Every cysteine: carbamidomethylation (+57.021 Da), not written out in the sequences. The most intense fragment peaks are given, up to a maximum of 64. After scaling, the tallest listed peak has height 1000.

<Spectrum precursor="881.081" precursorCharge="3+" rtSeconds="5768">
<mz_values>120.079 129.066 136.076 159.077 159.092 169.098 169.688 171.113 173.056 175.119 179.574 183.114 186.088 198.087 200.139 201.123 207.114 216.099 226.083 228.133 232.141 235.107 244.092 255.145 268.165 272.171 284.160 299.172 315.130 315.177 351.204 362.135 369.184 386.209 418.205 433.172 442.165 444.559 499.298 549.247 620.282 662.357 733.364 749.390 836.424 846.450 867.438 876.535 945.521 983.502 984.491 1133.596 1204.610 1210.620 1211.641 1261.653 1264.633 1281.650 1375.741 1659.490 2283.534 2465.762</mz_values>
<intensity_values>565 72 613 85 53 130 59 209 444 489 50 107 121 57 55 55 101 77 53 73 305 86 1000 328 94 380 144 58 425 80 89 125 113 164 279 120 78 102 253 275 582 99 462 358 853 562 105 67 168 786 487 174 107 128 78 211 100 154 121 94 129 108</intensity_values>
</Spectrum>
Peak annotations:
m/z 244.092: b3
m/z 836.424: y7
m/z 983.502: y8
m/z 136.076: imm. Y
m/z 120.079: imm. F
m/z 175.119: y1
m/z 173.056: b2
m/z 315.130: b4
m/z 272.171: y2
m/z 749.390: y6
m/z 255.145: y2-NH3
m/z 499.298: y4
m/z 171.113: AV internal
m/z 386.209: y3
m/z 1281.650: y11
m/z 1210.620: y10
m/z 186.088: AN internal
m/z 369.184: y3-NH3
m/z 207.114: AY-CO internal
m/z 1264.633: y11-NH3
m/z 662.357: y5
m/z 235.107: AY internal
m/z 159.077: SA internal
m/z 216.099: a3
m/z 228.133: NL internal
m/z 129.066: GA internal
m/z 299.172: ANL internal
m/z 200.139: NL-CO internal
m/z 226.083: b3-H2O
Leading candidate: DGAAYYDFSAEAVANLFSSYINPR
Match probability: 99%
Could also be: none close
Chemical formula: C120H169N29O39; Intensity explained: 59%; Backbone bonds with an ion: 13 of 23; From protein: V-type ATP synthase subunit E (atpE, A0A0B7GQ60); Residues: 170-193; Residues the ladder does not order: D1-G2, Y5-V13, N15-L16
Likely also present: TSLPAVWAGGDIVLGASTVILAMGEGR (3+, m/z 881.14): y2 232.141, y4 418.205, y5 549.247, y6 620.282, y7 733.364, y8 846.450, y9 945.521, y11 1133.596, y13 1261.653

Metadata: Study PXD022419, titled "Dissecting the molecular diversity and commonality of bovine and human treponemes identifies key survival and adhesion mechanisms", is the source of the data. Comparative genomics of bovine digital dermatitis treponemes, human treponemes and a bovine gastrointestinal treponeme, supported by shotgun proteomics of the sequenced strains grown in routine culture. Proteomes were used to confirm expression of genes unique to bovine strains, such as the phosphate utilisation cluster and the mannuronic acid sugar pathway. Recorded for this sample: material: cell pellet. Cleavage enzyme: trypsin. Data were collected on Q Exactive.